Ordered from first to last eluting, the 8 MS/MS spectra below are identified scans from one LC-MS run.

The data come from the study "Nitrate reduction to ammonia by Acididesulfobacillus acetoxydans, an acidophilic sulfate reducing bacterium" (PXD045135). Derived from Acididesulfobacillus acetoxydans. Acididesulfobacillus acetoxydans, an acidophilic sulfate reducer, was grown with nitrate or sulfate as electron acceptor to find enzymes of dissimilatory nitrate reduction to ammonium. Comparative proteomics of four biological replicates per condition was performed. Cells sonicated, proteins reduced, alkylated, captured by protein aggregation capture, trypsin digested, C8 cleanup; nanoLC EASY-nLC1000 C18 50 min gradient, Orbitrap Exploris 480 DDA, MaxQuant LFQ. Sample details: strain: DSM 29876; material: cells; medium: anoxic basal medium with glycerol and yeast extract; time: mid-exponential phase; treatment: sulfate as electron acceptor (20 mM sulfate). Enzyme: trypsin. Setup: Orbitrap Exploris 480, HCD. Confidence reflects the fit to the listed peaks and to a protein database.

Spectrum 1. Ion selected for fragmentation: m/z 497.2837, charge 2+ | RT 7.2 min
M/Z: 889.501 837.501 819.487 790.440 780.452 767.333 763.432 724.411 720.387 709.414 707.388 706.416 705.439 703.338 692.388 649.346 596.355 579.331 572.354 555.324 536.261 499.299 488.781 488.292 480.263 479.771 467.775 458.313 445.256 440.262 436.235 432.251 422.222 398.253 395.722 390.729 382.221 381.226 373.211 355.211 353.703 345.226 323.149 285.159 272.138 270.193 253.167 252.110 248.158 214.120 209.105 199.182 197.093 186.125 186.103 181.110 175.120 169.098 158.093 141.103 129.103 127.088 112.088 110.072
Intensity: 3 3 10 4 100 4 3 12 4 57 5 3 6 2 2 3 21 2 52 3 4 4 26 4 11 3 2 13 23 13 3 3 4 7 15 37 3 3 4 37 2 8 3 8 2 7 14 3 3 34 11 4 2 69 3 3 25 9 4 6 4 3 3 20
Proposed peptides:
#1 NVAHNIAVR (0.99)
Peak annotations:
- 110.072: Imm-H
- 112.088: Imm-R-NH3
- 158.093: y(1)-NH3
- 175.120: y(1)
- 181.110: int AH-CO
- 186.125: a(2)
- 197.093: b(2)-NH3
- 209.105: int AH
- 214.120: b(2)
- 252.110: int HN
- 285.159: b(3)
- 323.149: int AHN
- 345.226: y(3)
- 355.211: y(6)++
- 382.221: y(7)-NH3++
- 390.729: y(7)++
- 436.235: int AHNI
- 440.262: y(8)++
- 458.313: y(4)
- 536.261: b(5)
- 555.324: y(5)-NH3
- 572.354: y(5)
- 649.346: b(6)
- 692.388: y(6)-NH3
- 709.414: y(6)
- 720.387: b(7)
- 763.432: y(7)-NH3
- 780.452: y(7)

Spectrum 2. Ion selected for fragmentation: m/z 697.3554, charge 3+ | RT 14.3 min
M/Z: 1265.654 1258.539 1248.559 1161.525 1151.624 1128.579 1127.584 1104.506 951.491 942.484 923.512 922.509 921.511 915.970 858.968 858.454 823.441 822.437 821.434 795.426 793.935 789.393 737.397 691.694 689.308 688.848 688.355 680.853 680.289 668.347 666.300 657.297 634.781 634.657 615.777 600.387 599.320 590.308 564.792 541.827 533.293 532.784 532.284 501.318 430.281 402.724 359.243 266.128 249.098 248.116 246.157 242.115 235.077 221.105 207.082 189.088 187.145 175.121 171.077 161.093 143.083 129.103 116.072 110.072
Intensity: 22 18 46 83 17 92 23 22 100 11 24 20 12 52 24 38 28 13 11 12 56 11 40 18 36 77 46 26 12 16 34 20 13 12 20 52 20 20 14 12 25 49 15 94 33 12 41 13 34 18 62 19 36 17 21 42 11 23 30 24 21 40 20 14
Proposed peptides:
#1 STADEIIIRGDDGTTQKNR (0.90)
Peak annotations:
- 161.093: a(2)
- 171.077: b(2)-H2O
- 175.121: y(1)
- 189.088: b(2)
- 242.115: b(3)-H2O
- 402.724: y(7)++
- 668.347: y(18)+++
- 680.853: y(12)++
- 737.397: y(13)++
- 793.935: y(14)++
- 858.454: y(15)++
- 915.970: y(16)++
- 942.484: y(17)-H2O++
- 951.491: y(17)++

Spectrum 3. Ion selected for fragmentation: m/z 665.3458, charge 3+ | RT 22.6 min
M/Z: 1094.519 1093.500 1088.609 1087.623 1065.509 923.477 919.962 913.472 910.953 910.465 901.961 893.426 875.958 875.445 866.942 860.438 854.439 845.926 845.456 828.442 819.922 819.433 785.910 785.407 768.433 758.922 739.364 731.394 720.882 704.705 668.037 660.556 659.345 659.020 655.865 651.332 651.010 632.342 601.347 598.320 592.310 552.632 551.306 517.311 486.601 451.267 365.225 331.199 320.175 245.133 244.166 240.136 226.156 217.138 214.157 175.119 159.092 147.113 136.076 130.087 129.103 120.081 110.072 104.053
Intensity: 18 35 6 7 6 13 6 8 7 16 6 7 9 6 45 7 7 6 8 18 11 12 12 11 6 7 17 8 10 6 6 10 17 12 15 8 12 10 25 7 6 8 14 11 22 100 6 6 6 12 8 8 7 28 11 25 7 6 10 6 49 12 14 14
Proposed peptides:
#1 MLYEAREAELRDQLTR (0.90)
Peak annotations:
- 104.053: Imm-M
- 136.076: Imm-Y
- 175.119: y(1)
- 217.138: a(2)
- 245.133: b(2)
- 451.267: y(7)++
- 517.311: y(4)
- 551.306: y(9)++
- 632.342: y(5)
- 659.345: prec-H2O+++
- 720.882: y(12)-NH3++
- 739.364: b(12)++
- 785.407: y(13)-NH3++
- 785.910: y(13)-NH3++ 13C
- 866.942: y(14)-NH3++
- 875.445: y(14)++
- 893.426: b(7)
- 910.465: b(15)++
- 923.477: y(15)-NH3++
- 1065.509: a(9)
- 1093.500: b(9)

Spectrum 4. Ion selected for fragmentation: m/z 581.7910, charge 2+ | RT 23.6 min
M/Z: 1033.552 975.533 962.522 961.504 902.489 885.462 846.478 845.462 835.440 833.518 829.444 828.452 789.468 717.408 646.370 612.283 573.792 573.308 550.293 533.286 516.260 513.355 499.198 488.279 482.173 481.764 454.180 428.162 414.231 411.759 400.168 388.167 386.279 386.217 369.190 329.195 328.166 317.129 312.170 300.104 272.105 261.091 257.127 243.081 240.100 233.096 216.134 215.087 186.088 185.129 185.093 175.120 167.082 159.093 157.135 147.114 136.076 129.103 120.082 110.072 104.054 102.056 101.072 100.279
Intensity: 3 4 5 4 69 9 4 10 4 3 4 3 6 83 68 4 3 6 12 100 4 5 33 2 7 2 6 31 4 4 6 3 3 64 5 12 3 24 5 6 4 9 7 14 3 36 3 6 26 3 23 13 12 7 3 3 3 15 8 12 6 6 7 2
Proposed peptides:
#1 EMGQALFGPGR (0.99)
Peak annotations:
- 101.072: Imm-Q
- 102.056: a(1)
- 104.054: Imm-M
- 120.082: Imm-F
- 157.135: int AL-CO
- 175.120: y(1)
- 185.129: int AL
- 186.088: int GQ
- 233.096: a(2)
- 243.081: b(2)-H2O
- 257.127: int GQA
- 261.091: b(2)
- 300.104: b(3)-H2O
- 312.170: y(3)-NH3
- 317.129: int MGQ
- 329.195: y(3)
- 369.190: y(4)-NH3
- 386.217: y(4)
- 388.167: int MGQA
- 428.162: b(4)-H2O
- 499.198: b(5)-H2O
- 516.260: y(5)-NH3
- 533.286: y(5)
- 612.283: b(6)-H2O
- 646.370: y(6)
- 717.408: y(7)
- 845.462: y(8)
- 885.462: y(9)-NH3
- 902.489: y(9)

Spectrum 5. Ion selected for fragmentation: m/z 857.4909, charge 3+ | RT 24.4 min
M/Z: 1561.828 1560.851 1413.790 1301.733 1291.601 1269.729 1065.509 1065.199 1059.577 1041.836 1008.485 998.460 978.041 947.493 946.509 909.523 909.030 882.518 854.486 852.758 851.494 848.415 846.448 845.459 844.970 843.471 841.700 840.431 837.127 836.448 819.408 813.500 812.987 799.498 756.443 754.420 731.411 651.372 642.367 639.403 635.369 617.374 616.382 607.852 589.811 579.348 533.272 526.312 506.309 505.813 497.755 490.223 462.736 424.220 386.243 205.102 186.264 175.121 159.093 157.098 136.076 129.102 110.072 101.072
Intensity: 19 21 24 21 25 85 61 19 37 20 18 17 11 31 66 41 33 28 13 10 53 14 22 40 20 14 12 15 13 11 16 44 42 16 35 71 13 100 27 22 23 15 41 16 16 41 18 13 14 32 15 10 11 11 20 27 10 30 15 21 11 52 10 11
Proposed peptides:
#1 GRNVVLDKKFGSPLITNDGVTIAR (0.99)
Peak annotations:
- 129.102: int GV-CO
- 157.098: int GV
- 175.121: y(1)
- 505.813: b(9)++
- 526.312: b(5)
- 579.348: b(10)++
- 607.852: b(11)++
- 616.382: y(6)
- 635.369: y(12)++
- 639.403: b(6)
- 642.367: b(12)-H2O++
- 651.372: b(12)++
- 731.411: y(7)
- 754.420: b(7)
- 756.443: b(14)++
- 812.987: b(15)++
- 836.448: y(16)-NH3++
- 844.970: y(16)++
- 845.459: y(8)
- 851.494: prec-H2O+++
- 854.486: b(16)-H2O++
- 882.518: b(8)
- 909.030: y(17)++
- 946.509: y(9)
- 978.041: b(18)++
- 1059.577: y(10)
- 1269.729: y(12)
- 1301.733: b(12)
- 1413.790: y(14)
- 1560.851: y(15)

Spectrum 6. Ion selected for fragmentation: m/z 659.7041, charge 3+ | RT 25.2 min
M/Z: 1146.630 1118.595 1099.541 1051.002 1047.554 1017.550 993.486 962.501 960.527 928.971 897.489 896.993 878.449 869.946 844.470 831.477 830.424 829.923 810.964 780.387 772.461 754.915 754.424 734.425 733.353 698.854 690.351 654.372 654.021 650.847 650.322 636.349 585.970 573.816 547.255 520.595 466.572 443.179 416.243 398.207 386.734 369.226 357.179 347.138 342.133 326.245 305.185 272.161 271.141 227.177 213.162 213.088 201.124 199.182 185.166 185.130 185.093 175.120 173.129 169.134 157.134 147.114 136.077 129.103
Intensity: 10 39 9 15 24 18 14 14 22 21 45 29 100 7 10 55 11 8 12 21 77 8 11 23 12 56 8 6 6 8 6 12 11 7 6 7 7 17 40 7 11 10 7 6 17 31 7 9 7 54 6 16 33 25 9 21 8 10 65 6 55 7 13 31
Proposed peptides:
#1 ALGDIKSFKGEPPVRYLS (0.90)
Peak annotations:
- 136.077: Imm-Y
- 157.134: a(2)
- 185.130: b(2)
- 201.124: y(2)-H2O
- 357.179: b(4)
- 416.243: y(7)++
- 573.816: b(11)++
- 654.021: prec-NH3+++
- 734.425: y(6)
- 754.424: y(13)++
- 810.964: y(14)++
- 831.477: y(7)
- 896.993: y(16)++
- 897.489: y(16)++ 13C
- 960.527: y(8)
- 1017.550: y(9)
- 1146.630: b(11)
Likely interfering peptide: SIASGMPLSAVTGK (2+, m/z 659.86): y(1) 147.114, b(3) 272.161, y(3) 305.185, b(6) 547.255, y(8) 772.461, y(11) 1047.554, y(12) 1118.595

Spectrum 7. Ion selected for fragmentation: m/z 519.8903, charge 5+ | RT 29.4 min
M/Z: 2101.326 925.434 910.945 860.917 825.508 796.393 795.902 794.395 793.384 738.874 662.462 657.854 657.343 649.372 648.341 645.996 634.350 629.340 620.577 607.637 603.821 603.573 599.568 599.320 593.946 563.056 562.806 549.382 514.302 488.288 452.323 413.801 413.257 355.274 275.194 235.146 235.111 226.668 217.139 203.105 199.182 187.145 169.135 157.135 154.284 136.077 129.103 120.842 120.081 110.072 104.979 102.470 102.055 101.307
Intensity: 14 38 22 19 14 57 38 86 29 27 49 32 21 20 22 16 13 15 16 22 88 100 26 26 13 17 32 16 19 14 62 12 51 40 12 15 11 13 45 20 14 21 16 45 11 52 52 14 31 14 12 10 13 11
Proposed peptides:
#1 KLLPPIITENYGQWKYHEIPR (0.90)
Peak annotations:
- 102.055: Imm-E
- 110.072: Imm-H
- 136.077: Imm-Y
- 169.135: b(3)-H2O++
- 226.668: b(4)++
- 275.194: b(5)++
- 355.274: b(3)
- 452.323: b(4)
- 514.302: y(4)
- 549.382: b(5)
- 607.637: y(14)+++
- 648.341: y(10)-H2O++
- 657.343: y(10)++
- 662.462: b(6)
- 738.874: y(11)++
- 795.902: y(12)++
- 910.945: y(14)++

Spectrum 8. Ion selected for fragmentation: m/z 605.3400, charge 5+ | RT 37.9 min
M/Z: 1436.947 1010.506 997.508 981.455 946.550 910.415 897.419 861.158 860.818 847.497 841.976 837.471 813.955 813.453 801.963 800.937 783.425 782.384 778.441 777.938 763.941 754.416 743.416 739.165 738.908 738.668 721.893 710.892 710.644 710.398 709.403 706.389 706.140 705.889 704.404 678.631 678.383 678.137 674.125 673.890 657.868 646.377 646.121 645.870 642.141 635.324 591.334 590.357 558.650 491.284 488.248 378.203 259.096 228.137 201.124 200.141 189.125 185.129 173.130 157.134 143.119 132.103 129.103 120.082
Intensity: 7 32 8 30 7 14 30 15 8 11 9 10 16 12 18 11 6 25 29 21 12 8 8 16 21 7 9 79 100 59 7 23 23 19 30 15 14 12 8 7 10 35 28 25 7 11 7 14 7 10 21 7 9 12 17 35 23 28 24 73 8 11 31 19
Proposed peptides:
#1 ALEEPLRQIANNAGKEGSVVVEKVLSSGK (0.90)
Peak annotations:
- 129.103: y(1)-H2O
- 157.134: a(2)
- 185.129: b(2)
- 378.203: y(4)
- 491.284: y(5)
- 558.650: y(17)+++
- 590.357: y(6)
- 709.403: y(14)++
- 710.892: b(13)++
- 801.963: y(16)++
- 837.471: y(17)++
- 847.497: y(8)
- 860.818: y(25)+++
- 861.158: y(25)+++ 13C
- 946.550: y(9)